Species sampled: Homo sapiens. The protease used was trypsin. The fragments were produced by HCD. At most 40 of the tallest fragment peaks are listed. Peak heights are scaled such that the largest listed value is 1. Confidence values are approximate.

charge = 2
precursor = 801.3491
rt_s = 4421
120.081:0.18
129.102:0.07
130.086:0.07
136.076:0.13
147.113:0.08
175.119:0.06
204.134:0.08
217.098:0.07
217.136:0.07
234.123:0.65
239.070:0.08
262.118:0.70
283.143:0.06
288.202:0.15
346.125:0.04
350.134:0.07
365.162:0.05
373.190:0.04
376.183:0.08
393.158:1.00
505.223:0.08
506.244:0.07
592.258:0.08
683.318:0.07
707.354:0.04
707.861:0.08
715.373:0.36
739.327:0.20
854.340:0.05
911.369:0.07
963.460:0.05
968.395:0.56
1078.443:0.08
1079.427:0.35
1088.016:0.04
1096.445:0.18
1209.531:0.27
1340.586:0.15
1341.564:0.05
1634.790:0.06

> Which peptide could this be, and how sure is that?
NFMIQGGDFSEGN(deam)GK
Confidence in the match: almost certain

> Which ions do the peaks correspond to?
120.081 = immonium F | 129.102 = y1-H2O | 130.086 = y1-NH3 | 147.113 = y1 | 204.134 = y2 | 234.123 = a2 | 262.118 = b2 | 350.134 = DFS internal | 365.162 = a3 | 373.190 = MIQ internal | 376.183 = y4 | 393.158 = b3 | 505.223 = y5 | 506.244 = b4 | 592.258 = y6 | 739.327 = y7 | 854.340 = y8 | 911.369 = y9 | 968.395 = y10 | 1078.443 = y11-H2O | 1079.427 = y11-NH3 | 1096.445 = y11 | 1209.531 = y12 | 1340.586 = y13

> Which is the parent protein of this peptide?
NK-tumor recognition protein (NKTR, P30414), residues 70 to 84.

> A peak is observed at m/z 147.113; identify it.
m/z 147.113 is identified as y1, representing the last residue (K), charge 1+.

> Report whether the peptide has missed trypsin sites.
No site was missed.